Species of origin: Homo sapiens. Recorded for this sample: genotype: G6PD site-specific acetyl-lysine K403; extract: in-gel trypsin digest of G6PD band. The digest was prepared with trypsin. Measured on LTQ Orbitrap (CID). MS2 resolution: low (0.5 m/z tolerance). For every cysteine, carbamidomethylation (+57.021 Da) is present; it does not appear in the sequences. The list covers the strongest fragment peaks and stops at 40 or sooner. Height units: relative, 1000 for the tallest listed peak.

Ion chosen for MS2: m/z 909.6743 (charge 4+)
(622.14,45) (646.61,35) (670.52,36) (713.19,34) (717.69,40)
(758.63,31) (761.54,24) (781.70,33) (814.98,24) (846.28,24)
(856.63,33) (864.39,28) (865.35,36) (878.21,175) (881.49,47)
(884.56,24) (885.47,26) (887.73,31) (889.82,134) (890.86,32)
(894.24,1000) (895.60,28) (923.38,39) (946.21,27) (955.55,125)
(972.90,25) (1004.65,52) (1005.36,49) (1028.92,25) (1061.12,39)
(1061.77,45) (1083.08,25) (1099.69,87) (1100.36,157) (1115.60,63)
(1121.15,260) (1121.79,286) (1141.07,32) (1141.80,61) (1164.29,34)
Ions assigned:
- y18++, 1004.65
- y19++ +L, 1061.12
- b29+++, 1121.15
- y23-H2O+++, 889.82
Peptide matches:
#1 DVMQNHLLQM[+31.9898]LCLVAM[+15.9949]EKPASTNSDDVRDEK, 20%
#2 DVM[+31.9898]QNHLLQMLCLVAM[+15.9949]EKPASTNSDDVRDEK, 15%
The fragments leave the site open.
Neutral mass: 3634.668 Da